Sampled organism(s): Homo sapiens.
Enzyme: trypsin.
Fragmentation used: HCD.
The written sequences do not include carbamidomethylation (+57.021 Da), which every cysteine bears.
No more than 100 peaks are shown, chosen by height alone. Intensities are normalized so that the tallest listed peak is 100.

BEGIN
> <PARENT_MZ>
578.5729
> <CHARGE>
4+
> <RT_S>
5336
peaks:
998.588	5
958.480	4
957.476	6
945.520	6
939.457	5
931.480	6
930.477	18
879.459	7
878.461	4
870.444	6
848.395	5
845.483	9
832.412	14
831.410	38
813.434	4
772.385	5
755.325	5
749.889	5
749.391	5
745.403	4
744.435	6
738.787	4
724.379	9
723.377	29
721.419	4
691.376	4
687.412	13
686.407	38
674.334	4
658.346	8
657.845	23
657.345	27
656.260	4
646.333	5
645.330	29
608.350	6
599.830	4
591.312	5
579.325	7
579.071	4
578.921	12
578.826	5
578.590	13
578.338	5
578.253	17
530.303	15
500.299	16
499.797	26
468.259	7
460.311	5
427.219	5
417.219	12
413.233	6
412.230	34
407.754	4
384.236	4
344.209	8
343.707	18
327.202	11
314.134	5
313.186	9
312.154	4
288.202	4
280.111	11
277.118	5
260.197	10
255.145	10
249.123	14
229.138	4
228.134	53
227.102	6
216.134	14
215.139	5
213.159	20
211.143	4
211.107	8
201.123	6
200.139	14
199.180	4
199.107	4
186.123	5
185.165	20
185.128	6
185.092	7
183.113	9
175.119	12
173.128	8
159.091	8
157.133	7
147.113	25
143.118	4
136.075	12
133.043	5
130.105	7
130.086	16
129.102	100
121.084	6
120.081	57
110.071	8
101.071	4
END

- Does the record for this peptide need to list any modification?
  Modifications to report: none.

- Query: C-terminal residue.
  Lysine, symbol K.

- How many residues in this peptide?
  A total of 21 residues.

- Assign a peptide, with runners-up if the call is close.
  RPSAPVDFSKIDPSKPESILK 0.99

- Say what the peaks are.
  immonium F (120.081); immonium F iso1 (121.084); y1-H2O (129.102); y1-NH3 (130.086); y1-H2O iso1 (130.105); y1 (147.113); b5²⁺ (255.145); y2 (260.197); int. PVD (312.154); int. PSK (313.186); int. PES (314.134); y6²⁺ (343.707); y6²⁺ iso1 (344.209); a4 (384.236); y7²⁺ (407.754); b4 (412.230); b4 iso1 (413.233); int. PESI (427.219); y4 (460.311); y9²⁺ (499.797); y9²⁺ iso1 (500.299); y14³⁺ (530.303); b11-NH3²⁺ (591.312); b11²⁺ (599.830); b6 (608.350); b12²⁺ (657.345); b12²⁺ iso1 (657.845); b12²⁺ iso2 (658.346); y6 (686.407); y6 iso1 (687.412); y13²⁺ (721.419); b7 (723.377); b7 iso1 (724.379); b14²⁺ (749.391); b14²⁺ iso1 (749.889); b15²⁺ (813.434); b8 (870.444); b9 (957.476); b9 iso1 (958.480); y9 (998.588)

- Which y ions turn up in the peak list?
  y1, y2, y4, y6, y7, y9, y13 and y14.

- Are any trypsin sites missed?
  1 altogether: after K10.

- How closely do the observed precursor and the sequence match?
  Using the theoretical m/z of 578.5719, one obtains an error of +1.8 ppm.

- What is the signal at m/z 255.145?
  mz=255.145; ion=b5²⁺; description=the first 5 residues (RPSAP), charge 2+